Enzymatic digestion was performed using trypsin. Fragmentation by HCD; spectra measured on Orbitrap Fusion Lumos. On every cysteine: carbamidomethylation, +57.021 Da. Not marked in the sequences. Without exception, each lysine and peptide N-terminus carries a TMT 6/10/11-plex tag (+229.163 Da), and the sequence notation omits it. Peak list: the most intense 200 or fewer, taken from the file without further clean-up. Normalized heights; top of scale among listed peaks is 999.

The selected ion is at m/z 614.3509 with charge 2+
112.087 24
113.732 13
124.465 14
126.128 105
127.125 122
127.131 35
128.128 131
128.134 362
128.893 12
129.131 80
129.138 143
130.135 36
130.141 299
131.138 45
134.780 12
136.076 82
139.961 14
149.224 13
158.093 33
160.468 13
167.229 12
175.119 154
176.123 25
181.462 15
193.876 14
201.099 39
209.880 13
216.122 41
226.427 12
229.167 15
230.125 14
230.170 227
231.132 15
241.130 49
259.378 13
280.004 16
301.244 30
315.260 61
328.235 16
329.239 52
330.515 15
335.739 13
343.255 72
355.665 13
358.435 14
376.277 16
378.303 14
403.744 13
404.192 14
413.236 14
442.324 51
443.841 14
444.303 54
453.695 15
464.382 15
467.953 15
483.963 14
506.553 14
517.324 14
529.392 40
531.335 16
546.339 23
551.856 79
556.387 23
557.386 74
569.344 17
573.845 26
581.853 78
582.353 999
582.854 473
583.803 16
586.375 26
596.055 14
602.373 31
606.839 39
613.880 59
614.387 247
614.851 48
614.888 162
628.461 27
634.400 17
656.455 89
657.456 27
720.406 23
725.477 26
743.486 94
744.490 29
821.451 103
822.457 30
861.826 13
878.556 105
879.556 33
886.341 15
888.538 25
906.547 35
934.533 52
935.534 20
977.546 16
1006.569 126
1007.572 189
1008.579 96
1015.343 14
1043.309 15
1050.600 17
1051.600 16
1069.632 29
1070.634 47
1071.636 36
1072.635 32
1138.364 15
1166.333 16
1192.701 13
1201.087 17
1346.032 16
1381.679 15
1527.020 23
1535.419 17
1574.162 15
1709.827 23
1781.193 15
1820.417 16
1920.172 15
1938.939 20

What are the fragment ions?
582.35 -> precursor-CH4SO²⁺ | 582.85 -> precursor-CH4SO²⁺ isotope | 128.13 -> reporter ion | 130.14 -> reporter ion | 230.17 -> cleaved tag | 175.12 -> y1 | 129.14 -> reporter ion | 128.13 -> reporter ion | 127.13 -> reporter ion | 126.13 -> reporter ion | 878.56 -> a6 | 821.45 -> y7-CH4SO | 743.49 -> b5 | 656.46 -> b4 | 136.08 -> immonium Y | 129.13 -> reporter ion | 557.39 -> b3 | 343.26 -> b1 | 315.26 -> a1 | 444.30 -> b2 | 131.14 -> reporter ion | 529.39 -> a3 | 130.14 -> reporter ion | 906.55 -> b6 | 127.13 -> reporter ion | 879.56 -> a6 isotope | 158.09 -> y1-NH3 | 822.46 -> y7-CH4SO isotope | 744.49 -> b5 isotope | 628.46 -> a4 | 657.46 -> b4 isotope | 725.48 -> b5-H2O | 176.12 -> y1 isotope | 888.54 -> b6-H2O | 112.09 -> immonium R-NH3 | 720.41 -> y6-CH4SO

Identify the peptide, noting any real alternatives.
ITIVSYM[Oxidation]R - secure

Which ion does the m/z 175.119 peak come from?
m/z 175.119, ion y1, the last residue (R), charge 1+.

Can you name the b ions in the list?
b1, b2, b3, b4, b5 and b6.

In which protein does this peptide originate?
Carboxysome shell protein CcmK4 (ccmK4, Q31RK2), residues 30 to 37.